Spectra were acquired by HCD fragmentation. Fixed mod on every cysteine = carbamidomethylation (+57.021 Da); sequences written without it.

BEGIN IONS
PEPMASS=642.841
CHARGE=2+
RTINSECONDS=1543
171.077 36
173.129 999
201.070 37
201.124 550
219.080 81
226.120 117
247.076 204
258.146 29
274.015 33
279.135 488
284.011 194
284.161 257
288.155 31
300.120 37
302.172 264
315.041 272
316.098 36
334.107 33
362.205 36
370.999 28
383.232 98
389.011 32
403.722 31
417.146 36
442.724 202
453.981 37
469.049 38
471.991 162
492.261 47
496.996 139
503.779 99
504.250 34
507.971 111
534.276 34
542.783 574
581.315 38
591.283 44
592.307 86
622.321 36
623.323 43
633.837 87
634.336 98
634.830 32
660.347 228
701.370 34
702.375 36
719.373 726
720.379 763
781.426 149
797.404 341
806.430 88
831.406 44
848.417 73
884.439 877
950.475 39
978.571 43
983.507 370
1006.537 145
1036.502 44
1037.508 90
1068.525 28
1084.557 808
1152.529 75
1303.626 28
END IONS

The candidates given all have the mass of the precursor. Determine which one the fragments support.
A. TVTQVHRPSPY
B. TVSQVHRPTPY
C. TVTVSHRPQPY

C fits best.

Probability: 0.99
Interpreted peaks:
- a2, 173.129
- b2, 201.124
- int PQ, 226.120
- y2, 279.135
- b3-18, 284.161
- int TVS, 288.155
- b3, 302.172
- b4-18, 383.232
- y7^2+, 442.724
- y8^2+, 492.261
- b9^2+, 503.779
- y4, 504.250
- y9-17^2+, 534.276
- y9^2+, 542.783
- precursor-18^2+, 633.837
- precursor-17^2+, 634.336
- y5, 660.347
- b7, 781.426
- y6, 797.404
- y7, 884.439
- y8, 983.507
- b9, 1006.537
- y9, 1084.557